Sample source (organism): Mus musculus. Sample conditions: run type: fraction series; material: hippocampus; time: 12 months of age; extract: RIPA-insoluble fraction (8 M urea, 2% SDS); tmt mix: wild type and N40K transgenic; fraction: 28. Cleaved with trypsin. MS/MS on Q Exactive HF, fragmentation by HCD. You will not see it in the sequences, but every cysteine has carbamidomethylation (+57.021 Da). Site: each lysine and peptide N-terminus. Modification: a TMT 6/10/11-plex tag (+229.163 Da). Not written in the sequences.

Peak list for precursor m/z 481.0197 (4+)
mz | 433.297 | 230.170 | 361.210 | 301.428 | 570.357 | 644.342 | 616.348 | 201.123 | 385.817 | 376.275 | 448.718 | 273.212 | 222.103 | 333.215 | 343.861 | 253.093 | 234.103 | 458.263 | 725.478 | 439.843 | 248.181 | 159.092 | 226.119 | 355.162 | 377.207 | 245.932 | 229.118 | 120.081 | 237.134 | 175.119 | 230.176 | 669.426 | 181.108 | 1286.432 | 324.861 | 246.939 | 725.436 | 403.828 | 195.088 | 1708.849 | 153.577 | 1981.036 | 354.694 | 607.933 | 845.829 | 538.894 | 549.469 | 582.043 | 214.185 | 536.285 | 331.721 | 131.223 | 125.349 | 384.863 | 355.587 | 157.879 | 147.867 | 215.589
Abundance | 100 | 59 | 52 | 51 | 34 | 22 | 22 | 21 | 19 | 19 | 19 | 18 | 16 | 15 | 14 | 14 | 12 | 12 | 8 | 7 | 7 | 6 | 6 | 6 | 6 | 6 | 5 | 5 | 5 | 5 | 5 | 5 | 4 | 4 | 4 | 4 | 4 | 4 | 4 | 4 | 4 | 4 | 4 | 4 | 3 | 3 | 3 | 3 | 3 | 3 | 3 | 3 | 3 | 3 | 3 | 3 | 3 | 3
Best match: MPWHDIGSVVHGK, near certain
Elemental formula: C82[13C]8H139N21[15N]2O21S | Explained intensity: 60% | Bonds covered: 8 of 12 | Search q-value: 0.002 | Protein match: Phospholipase D1 (Pld1, Q9Z280) | Observed mass: 1920.050 Da | Residues the ladder does not order: H4-D5, I6-V9
Peak assignments: 159.092 -> W immonium; 195.088 -> HG internal; 201.123 -> DI-CO internal; 229.118 -> DI internal; 230.170 -> tag ion; 237.134 -> VH internal; 253.093 -> HD internal; 333.215 -> a1; 361.210 -> b1; 376.275 -> y1; 433.297 -> y2; 448.718 -> b5++; 458.263 -> b2; 570.357 -> y3; 616.348 -> a3; 644.342 -> b3; 669.426 -> y4